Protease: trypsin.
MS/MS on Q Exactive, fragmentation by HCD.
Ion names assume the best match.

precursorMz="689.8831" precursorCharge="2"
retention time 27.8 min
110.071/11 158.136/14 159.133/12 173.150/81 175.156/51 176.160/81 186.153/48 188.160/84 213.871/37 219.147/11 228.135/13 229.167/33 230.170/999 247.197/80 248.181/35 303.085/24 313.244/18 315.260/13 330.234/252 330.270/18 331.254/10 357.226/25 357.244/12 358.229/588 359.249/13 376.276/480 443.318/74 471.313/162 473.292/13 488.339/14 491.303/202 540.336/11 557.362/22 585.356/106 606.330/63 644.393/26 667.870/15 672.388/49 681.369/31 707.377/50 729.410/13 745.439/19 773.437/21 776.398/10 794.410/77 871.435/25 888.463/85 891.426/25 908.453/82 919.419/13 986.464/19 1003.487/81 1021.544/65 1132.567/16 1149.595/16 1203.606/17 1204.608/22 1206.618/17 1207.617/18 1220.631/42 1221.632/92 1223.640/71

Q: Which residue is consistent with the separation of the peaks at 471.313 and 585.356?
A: Gap: 114.043 | Match: asparagine (N) | Residue mass: 114.043

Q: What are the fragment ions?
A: int IN = 228.135, tag ion = 230.170, a(1) = 330.234, b(1) = 358.229, y(1)-NH3 = 359.249, y(1) = 376.276, a(2) = 443.318, b(2) = 471.313, y(2)-H2O = 473.292, y(2) = 491.303, a(3) = 557.362, b(3) = 585.356, y(3) = 606.330, a(4) = 644.393, b(4) = 672.388, prec-NH3^2+ = 681.369, y(4) = 707.377, a(5) = 745.439, b(5) = 773.437, y(5)-H2O = 776.398, y(5) = 794.410, b(6)-NH3 = 871.435, b(6) = 888.463, y(6)-NH3 = 891.426, y(6) = 908.453, b(7)-NH3 = 986.464, b(7) = 1003.487, y(7) = 1021.544

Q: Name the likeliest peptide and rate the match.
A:
- [+229.1629]-QINSTDDK[+229.1629] [99%]